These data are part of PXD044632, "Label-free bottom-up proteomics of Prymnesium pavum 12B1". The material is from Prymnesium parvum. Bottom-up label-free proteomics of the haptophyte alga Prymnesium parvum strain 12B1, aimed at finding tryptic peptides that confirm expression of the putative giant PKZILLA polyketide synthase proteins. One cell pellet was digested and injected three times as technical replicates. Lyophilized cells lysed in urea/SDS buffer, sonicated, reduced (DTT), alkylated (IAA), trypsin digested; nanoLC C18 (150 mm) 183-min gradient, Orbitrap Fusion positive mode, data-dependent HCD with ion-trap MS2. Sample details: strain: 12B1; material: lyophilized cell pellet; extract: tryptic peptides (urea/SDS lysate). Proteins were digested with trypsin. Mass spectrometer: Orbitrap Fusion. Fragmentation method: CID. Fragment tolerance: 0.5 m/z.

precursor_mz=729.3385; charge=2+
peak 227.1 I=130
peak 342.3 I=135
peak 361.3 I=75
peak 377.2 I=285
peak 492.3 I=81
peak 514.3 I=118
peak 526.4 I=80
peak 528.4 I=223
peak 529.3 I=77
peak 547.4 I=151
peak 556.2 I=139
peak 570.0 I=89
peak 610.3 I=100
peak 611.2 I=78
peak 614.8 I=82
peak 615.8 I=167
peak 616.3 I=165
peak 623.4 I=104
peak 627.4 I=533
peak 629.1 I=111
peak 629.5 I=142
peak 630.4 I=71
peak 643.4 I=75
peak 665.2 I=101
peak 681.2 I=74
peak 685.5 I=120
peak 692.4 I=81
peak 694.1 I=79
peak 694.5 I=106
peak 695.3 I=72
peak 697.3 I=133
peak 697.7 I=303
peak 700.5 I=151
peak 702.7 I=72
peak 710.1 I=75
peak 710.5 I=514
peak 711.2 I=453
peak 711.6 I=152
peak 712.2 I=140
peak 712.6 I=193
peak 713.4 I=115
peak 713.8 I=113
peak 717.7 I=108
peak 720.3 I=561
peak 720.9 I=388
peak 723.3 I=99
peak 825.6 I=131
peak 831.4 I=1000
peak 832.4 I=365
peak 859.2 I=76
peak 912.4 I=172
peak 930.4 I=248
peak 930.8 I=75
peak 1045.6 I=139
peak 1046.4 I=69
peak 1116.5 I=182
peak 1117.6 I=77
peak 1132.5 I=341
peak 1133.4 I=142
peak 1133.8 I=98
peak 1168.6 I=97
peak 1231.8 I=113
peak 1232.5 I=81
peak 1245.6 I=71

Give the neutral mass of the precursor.
By the relation M = (m/z − 1.00728) × 2, M is 1456.662 Da.

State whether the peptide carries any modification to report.
Yes, it is modified: oxidation on M5 and oxidation on M8.

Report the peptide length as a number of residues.
Its length is 13 residues.

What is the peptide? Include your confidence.
LVEGM(ox)SMM(ox)GLTTR - 0.90; LVEGM(ox)SM(ox)MGLTTR - 0.05
The peaks do not settle the modification site.

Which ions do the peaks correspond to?
720.3 = prec-18^2+, 377.2 = y3, 528.4 = b5-18, 1116.5 = y10, 912.4 = y8, 547.4 = y5, 342.3 = b3, 694.5 = y6, 623.4 = y11^2+, 1117.6 = y10 isotope, 1245.6 = y11